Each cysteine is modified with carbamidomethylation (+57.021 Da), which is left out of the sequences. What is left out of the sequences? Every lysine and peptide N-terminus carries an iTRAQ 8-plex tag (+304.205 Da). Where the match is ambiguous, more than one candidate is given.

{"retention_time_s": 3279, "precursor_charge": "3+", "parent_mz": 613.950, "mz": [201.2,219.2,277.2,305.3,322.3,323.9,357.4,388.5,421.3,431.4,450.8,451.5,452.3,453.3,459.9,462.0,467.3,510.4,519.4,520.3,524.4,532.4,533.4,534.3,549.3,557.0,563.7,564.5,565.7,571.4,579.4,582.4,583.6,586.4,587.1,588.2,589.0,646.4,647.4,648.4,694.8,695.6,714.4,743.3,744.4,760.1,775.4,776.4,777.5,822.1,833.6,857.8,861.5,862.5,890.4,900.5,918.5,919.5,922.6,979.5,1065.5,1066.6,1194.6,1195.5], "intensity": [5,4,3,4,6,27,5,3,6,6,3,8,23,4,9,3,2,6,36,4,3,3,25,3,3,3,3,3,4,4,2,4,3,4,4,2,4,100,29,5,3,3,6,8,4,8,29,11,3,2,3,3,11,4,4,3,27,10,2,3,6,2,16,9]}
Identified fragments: 322.3 (y2 +M[Oxidation]R), 421.3 (y3 +V), 549.3 (y4 +Q), 646.4 (y5 +P), 323.9 (y5++), 775.4 (y6 +E), 388.5 (y6++), 922.6 (y7 +F), 462.0 (y7++), 979.5 (y8 +G), 861.5 (b4), 918.5 (b5 +G), 459.9 (b5++), 1065.5 (b6 +F), 533.4 (b6++), 1194.6 (b7 +E), 760.1 (b10++ +PQV), 532.4 (y4-NH3), 900.5 (b5-H2O), 647.4 (y5 isotope), 776.4 (y6 isotope), 862.5 (b4 isotope), 919.5 (b5 isotope), 1066.6 (b6 isotope), 1195.5 (b7 isotope)
Proposed peptide: MFDM[Dioxidation]GFEPQVM[Oxidation]R (0.65); M[Dioxidation]FDMGFEPQVM[Oxidation]R (0.25)
Positional isomers that this scan does not fully resolve.
From protein: Probable ATP-dependent RNA helicase DDX46 (Ddx46, Q62780)
Residues: 534-545

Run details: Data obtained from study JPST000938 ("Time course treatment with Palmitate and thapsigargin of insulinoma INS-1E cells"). Species of origin: Rattus rattus. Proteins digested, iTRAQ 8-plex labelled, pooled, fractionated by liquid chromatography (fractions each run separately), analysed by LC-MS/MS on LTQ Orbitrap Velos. Recorded for this sample: material: INS-1E insulinoma cells; strain: INS-1E. The protease used was trypsin. Acquisition: CID on LTQ Orbitrap Velos. Low-resolution MS/MS; allow 0.5 m/z on fragment masses.